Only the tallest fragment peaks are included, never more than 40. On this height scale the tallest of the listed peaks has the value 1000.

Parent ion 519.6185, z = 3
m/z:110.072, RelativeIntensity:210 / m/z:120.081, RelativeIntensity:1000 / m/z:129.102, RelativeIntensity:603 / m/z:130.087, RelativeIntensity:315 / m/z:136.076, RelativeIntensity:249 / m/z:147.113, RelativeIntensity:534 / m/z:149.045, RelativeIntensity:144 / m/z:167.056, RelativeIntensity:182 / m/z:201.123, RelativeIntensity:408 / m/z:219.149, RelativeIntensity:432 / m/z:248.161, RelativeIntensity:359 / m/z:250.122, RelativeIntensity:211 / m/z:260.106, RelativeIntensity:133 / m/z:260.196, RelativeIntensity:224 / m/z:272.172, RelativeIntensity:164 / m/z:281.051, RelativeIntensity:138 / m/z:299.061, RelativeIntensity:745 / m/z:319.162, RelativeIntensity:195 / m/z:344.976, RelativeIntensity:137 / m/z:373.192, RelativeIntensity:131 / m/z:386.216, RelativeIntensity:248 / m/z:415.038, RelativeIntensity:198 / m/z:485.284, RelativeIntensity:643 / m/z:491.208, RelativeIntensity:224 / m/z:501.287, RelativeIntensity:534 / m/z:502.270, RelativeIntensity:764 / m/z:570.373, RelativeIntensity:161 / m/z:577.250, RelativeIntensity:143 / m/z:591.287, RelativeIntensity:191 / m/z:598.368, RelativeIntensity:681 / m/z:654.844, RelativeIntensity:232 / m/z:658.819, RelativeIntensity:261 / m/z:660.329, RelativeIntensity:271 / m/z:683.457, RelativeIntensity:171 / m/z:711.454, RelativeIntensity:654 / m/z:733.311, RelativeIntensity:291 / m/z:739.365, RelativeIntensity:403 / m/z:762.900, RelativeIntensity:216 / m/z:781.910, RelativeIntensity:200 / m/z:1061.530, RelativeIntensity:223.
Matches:
#1 RGISALLLNQGN[Deamidated]GDK: good, 95%
Calculated mass: 1555.8318 Da
Mass error: +1.2 ppm
Bonds covered: 7 of 14
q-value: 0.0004
Residues the ladder does not order: R1-A5, N9-Q10, G11-N12, G13-D14
Labelled peaks: 129.10 (y1-H2O), 130.09 (y1-NH3), 147.11 (y1), 319.16 (y3), 485.28 (b5), 491.21 (y5), 570.37 (a6), 598.37 (b6), 683.46 (a7), 711.45 (b7), 733.31 (y7)

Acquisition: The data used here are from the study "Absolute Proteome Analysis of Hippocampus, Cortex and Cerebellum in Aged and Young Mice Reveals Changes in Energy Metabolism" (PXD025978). The sample material stems from Mus musculus. Sample conditions: strain: C57BL/10J; extract: SDS lysate, MED FASP LysC and trypsin digest. Protease: trypsin. For these measurements the instrument was Q Exactive HF and fragmentation was done by HCD.